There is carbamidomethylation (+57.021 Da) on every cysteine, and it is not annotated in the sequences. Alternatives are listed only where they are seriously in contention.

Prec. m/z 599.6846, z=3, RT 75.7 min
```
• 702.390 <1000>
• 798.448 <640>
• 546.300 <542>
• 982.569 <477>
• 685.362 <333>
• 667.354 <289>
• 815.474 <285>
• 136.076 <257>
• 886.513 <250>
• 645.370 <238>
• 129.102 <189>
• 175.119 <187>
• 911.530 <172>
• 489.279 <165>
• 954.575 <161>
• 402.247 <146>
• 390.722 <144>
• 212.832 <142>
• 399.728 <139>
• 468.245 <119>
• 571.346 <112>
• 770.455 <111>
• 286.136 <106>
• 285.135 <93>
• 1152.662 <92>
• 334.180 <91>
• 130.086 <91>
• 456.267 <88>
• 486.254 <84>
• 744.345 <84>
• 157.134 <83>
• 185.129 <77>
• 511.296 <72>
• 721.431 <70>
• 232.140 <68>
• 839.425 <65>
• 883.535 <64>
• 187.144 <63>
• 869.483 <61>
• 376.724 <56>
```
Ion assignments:
mz,ion
175.119,y_1 +R
232.140,y_2 +G
402.247,y_4 +GI
489.279,y_5 +S
546.300,y_6 +G
645.370,y_7 +V
702.390,y_8 +G
815.474,y_9 +I
886.513,y_10 +A
685.362,b_7
798.448,b_8 +L
399.728,b_8^2+
911.530,b_9 +L
456.267,b_9^2+
982.569,b_10 +A
869.483,y_10-NH3
667.354,b_7-H2O
334.180,b_7-H2O^2+
390.722,b_8-H2O^2+
770.455,a_8
883.535,a_9
954.575,a_10
157.134,internal LA-CO
185.129,internal LA
Suggested sequence: ARDAGITLLAIGVGSGIGR, 0.99
Mods: none
Mass error: +2.9 ppm
Bond coverage: 11 of 18
Taxon: Dreissena polymorpha
Observed mass: 1796.032 Da

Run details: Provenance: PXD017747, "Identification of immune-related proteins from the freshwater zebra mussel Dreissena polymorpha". Taxon: Dreissena polymorpha. The proteins had been digested by trypsin. Run on Q Exactive HF.